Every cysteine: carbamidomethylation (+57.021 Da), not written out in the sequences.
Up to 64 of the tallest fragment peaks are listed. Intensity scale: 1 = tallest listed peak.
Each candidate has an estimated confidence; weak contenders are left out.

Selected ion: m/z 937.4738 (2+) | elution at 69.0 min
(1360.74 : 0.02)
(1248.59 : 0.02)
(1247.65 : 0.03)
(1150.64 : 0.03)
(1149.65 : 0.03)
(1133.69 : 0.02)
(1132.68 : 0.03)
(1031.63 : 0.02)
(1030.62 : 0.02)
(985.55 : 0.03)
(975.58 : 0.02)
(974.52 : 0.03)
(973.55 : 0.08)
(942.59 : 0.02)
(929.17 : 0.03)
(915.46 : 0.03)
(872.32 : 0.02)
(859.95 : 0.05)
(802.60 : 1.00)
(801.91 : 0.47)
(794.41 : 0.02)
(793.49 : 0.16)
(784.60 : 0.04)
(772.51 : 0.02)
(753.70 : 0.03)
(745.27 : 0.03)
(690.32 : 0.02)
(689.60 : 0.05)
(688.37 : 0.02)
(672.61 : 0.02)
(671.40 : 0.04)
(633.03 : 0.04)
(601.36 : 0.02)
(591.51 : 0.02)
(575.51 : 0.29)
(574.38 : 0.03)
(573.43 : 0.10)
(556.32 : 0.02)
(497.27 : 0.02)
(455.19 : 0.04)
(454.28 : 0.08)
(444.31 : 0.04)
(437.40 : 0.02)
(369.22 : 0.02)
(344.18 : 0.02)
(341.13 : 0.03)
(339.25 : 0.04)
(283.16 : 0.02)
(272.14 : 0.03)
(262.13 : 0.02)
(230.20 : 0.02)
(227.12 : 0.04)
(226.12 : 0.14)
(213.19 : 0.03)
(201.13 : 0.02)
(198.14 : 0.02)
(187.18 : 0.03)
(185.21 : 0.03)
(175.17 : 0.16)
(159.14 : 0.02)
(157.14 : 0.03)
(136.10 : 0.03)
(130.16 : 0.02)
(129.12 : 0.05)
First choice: GVDPQIDFSNIDEIRR, 0.99
Chemical formula: C80H128N24O28
Monoisotopic mass: 1872.9330 Da
Precursor error: +0.0 ppm
Explained intensity: 40%
Bond coverage: 10 of 15
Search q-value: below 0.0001
Source protein: 2-isopropylmalate synthase (leuA, I7GGA0)
Protein positions: 333-348
Residues whose order the peaks leave open: G1-D3, F8-S9, N10-I11, I14-R15
Fragment ions: [(175.17, "y1"), (444.31, "y3"), (573.43, "y4"), (688.37, "y5"), (915.46, "y7"), (1149.65, "y9"), (575.51, "y9++"), (633.03, "y10++"), (801.91, "y13++"), (272.14, "b3"), (369.22, "b4"), (497.27, "b5"), (556.32, "y4-NH3"), (671.40, "y5-NH3"), (985.55, "y8-NH3"), (1132.68, "y9-NH3"), (1247.65, "y10-NH3"), (1360.74, "y11-NH3"), (942.59, "b9-NH3"), (129.12, "a2"), (341.13, "a4"), (574.38, "y4 M+1"), (1133.69, "y9-NH3 M+1"), (1248.59, "y10-NH3 M+1")]

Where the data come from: Derived from Mycolicibacterium smegmatis. Sample details: material: whole cells; medium: Middlebrook 7H9; time: mid-exponential phase (OD600 0.8); genotype: wild type. The enzyme used for digestion was trypsin. The spectra were recorded on Orbitrap Fusion. Fragments were measured at unit resolution, so match them within 0.5 m/z.